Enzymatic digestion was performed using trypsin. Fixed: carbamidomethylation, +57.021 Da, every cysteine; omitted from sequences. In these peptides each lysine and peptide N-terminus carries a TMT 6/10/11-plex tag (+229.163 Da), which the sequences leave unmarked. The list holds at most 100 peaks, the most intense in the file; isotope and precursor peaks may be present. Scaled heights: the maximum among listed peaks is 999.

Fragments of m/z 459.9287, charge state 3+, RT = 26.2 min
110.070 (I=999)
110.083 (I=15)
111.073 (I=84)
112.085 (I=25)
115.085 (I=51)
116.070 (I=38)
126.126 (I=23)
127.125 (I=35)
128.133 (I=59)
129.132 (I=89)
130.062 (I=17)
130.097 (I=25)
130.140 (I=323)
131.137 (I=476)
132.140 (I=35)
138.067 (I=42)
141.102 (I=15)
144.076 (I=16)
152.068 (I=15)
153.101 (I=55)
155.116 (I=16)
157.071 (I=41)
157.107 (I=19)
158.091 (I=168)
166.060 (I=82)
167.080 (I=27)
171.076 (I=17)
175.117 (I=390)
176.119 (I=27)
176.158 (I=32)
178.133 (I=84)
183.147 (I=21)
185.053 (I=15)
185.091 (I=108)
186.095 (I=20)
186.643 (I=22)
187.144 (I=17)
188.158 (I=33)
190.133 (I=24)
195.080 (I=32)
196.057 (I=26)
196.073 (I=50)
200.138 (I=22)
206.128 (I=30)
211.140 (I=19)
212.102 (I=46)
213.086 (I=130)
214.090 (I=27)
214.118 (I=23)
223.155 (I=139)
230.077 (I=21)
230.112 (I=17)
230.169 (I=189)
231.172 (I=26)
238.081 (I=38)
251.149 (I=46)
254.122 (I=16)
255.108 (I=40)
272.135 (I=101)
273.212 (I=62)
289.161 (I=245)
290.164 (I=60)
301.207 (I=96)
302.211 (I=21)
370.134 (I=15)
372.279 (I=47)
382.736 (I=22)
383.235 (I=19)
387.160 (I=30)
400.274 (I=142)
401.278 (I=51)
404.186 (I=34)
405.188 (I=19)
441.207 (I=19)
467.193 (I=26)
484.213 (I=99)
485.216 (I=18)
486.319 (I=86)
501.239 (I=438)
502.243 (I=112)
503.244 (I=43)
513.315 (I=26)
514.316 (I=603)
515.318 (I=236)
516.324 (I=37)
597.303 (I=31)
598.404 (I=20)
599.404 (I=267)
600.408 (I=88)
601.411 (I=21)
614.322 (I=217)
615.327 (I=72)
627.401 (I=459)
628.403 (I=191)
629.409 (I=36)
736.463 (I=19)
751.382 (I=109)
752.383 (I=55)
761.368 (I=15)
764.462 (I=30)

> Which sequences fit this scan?
1. AVNIHLPDNR [99%]

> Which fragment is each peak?
110.070 [immonium H], 514.316 [b3], 131.137 [reporter ion], 627.401 [b4], 501.239 [y4], 175.117 [y1], 130.140 [reporter ion], 599.404 [a4], 289.161 [y2], 515.318 [b3 iso1], 614.322 [y5], 628.403 [b4 iso1], 230.169 [whole tag], 158.091 [y1-NH3], 400.274 [b2], 223.155 [internal-IH-CO], 213.086 [internal-PD], 502.243 [y4 iso1], 751.382 [y6], 185.091 [internal-PD-CO], 272.135 [y2-NH3], 484.213 [y4-NH3], 301.207 [b1], 129.132 [reporter ion], 600.408 [a4 iso1], 486.319 [a3], 111.073 [immonium H iso1], 615.327 [y5 iso1], 273.212 [a1], 290.164 [y2 iso1], 128.133 [reporter ion], 752.383 [y6 iso1], 401.278 [b2 iso1], 372.279 [a2], 251.149 [internal-IH], 503.244 [y4 iso2], 516.324 [b3 iso2], 629.409 [b4 iso2], 127.125 [reporter ion], 132.140 [reporter ion iso1], 404.186 [y3], 597.303 [y5-NH3], 764.462 [b5], 387.160 [y3-NH3], 176.119 [y1 iso1], 214.090 [internal-PD iso1], 231.172 [whole tag iso1], 112.085 [immonium R-NH3], 126.126 [reporter ion], 214.118 [internal-VN], 382.736 [b5²⁺], 230.077 [internal-DN], 302.211 [b1 iso1], 601.411 [a4 iso2], 186.095 [internal-PD-CO iso1], 383.235 [b5²⁺ iso1], 157.107 [y1-H2O], 736.463 [a5], 405.188 [y3 iso1], 485.216 [y4-NH3 iso1]

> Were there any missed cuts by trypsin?
No missed cleavages.

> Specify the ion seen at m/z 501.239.
m/z 501.239 is labelled y4, which refers to the last 4 residues (PDNR), charge 1+.

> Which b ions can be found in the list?
b1, b2, b3, b4 and b5.